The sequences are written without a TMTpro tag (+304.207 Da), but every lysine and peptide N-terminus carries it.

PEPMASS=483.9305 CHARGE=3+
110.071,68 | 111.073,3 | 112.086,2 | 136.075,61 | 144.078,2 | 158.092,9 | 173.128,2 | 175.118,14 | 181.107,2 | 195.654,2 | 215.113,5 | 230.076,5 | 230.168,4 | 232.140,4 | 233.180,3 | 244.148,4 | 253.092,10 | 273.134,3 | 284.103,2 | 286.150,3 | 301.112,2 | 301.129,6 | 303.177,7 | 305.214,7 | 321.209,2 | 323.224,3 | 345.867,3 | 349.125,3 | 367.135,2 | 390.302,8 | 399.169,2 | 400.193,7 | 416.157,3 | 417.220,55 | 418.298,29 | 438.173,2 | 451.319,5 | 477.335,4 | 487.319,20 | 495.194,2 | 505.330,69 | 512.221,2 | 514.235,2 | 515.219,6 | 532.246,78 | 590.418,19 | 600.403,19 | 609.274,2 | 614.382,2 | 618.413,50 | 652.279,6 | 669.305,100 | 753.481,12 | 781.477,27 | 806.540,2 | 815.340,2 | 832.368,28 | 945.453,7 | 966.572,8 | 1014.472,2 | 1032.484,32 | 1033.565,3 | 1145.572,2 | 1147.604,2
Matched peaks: y6 669.31, y5 532.25, b2 505.33, Imm-H 110.07, Imm-Y 136.08, y4 417.22, b3 618.41, y9 1032.48, b1 418.30, y7 832.37, b4 781.48, b2-H2O 487.32, a3 590.42, b3-H2O 600.40, y1 175.12, a4 753.48, int HD 253.09, y1-NH3 158.09, a1 390.30, y4-NH3 400.19, y3 303.18, y8 945.45, whole tag 305.21, y6-NH3 652.28, int YH 301.13, y5-NH3 515.22, int DN 230.08, y2-NH3 215.11, a2 477.34, y2 232.14, y3-NH3 286.15, Imm-H isotope 111.07, int YH-CO 273.13, b6 1033.57, int YHD 416.16, y9-H2O 1014.47, int HDN 367.14, int HDNA 438.17, Imm-R-NH3 112.09, y7-NH3 815.34, int DNA 301.11, b7 1147.60, y5-H2O 514.24
Candidate peptides:
- ISLYHDNAGR (0.99)
Theoretical neutral mass: 1448.7697 Da; Cleavages seen: 9 of 9; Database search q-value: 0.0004; Organism: Mus musculus; Observed mass: 1448.770 Da

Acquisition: The material is from Mus musculus. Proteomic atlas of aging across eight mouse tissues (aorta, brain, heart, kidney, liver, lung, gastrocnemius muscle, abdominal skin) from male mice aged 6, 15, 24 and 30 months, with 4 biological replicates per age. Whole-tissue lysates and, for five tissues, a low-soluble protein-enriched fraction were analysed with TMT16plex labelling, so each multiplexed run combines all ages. Sample conditions: strain: C57BL/6J; genotype: wild type; mixed in run: ages 6, 15, 24 and 30 months. Proteolytic enzyme: trypsin. Spectrometer: Orbitrap Fusion Lumos.